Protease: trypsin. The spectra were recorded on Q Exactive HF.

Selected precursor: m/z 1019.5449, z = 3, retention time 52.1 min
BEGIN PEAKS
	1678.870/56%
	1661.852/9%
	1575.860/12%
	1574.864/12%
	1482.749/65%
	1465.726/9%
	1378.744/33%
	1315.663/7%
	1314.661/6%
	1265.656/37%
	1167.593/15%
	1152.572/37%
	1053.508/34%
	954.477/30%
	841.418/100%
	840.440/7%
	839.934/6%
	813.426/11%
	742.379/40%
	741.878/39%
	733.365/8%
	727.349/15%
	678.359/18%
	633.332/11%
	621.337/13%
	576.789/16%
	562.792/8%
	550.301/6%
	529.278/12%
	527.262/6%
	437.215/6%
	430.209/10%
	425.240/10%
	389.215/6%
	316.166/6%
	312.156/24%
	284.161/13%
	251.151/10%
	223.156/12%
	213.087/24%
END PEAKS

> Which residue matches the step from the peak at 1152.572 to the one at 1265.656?
The distance between the peaks is 113.084, which fits the residue mass of leucine or isoleucine (L/I), 113.084.

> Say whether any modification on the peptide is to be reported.
None.

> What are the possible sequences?
HIADLAGYPDVLLPVPAFNVINGGSHAGNK, high, 99%

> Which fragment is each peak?
213.087 int PD | 223.156 a2 | 251.151 b2 | 312.156 int PDV | 316.166 int PAF | 389.215 y4 | 425.240 int PDVL | 430.209 int PAFN | 437.215 b4 | 529.278 int PAFNV | 550.301 b5 | 576.789 b11²⁺ | 621.337 b6 | 633.332 b12²⁺ | 678.359 b7 | 727.349 y8 | 733.365 y15-NH3²⁺ | 741.878 y15²⁺ | 742.379 y15²⁺+i | 813.426 a8 | 839.934 y17²⁺ | 840.440 y17²⁺+i | 841.418 b8 | 954.477 y10 | 1053.508 b10 | 1152.572 b11 | 1167.593 y12 | 1265.656 b12 | 1314.661 y13 | 1315.663 y13+i | 1378.744 b13 | 1465.726 y15-NH3 | 1482.749 y15 | 1574.864 b15 | 1575.860 b15+i | 1661.852 y17-NH3 | 1678.870 y17

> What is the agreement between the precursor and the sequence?
The m/z should be 1019.5366 in theory, so the error is +8.1 ppm.

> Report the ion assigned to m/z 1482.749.
m/z 1482.749: y15, the last 15 residues (PAFNVINGGSHAGNK), charge 1+.